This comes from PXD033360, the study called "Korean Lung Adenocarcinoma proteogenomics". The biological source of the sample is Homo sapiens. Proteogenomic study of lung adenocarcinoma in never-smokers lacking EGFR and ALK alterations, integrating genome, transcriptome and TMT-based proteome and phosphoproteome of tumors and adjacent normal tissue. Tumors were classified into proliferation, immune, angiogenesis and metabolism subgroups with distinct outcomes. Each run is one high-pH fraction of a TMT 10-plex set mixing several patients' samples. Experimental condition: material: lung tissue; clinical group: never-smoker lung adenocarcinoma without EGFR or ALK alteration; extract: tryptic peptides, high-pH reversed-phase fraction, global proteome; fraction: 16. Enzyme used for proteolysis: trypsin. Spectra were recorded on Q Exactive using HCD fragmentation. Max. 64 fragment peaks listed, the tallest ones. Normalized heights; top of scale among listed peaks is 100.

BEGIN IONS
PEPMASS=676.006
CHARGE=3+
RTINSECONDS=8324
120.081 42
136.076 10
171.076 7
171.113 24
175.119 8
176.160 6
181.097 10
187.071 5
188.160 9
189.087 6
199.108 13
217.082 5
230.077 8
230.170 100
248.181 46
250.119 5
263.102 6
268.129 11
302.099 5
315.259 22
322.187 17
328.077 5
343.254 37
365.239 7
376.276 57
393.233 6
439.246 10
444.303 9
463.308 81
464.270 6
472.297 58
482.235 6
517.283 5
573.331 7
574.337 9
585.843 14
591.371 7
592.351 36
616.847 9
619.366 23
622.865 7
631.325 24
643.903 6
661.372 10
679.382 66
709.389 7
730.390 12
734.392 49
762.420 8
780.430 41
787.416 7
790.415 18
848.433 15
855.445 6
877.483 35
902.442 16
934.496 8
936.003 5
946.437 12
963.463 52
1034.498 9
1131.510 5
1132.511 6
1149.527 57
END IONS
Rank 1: (tmt)-IEFDNDADPTSESK(tmt) 99%
Chemical formula: C81[13C]8H138N18[15N]2O33; Calculated mass: 2024.9944 Da; Cleavages seen: 13 of 13; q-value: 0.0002; Organism: Homo sapiens
Ions assigned:
m/z 376.276: y1
m/z 463.308: y2
m/z 592.351: y3
m/z 679.382: y4
m/z 780.430: y5
m/z 877.483: y6
m/z 439.246: y6 2+
m/z 343.254: b1
m/z 472.297: b2
m/z 619.366: b3
m/z 734.392: b4
m/z 848.433: b5
m/z 963.463: b6
m/z 1034.498: b7
m/z 1149.527: b8
m/z 574.337: y3-H2O
m/z 661.372: y4-H2O
m/z 762.420: y5-H2O
m/z 946.437: b6-NH3
m/z 1131.510: b8-H2O
m/z 315.259: a1
m/z 444.303: a2
m/z 591.371: a3
m/z 171.076: int(TS-H2O)
m/z 171.113: int(PT-CO)
m/z 181.097: int(PT-H2O)
m/z 187.071: int(DA)
m/z 189.087: int(TS)
m/z 199.108: int(PT)
m/z 217.082: int(SE)
m/z 230.077: int(DN)
m/z 263.102: int(FD)
m/z 302.099: int(DAD)
m/z 120.081: F immonium
m/z 230.170: tag ion
m/z 1132.511: b8-H2O isotope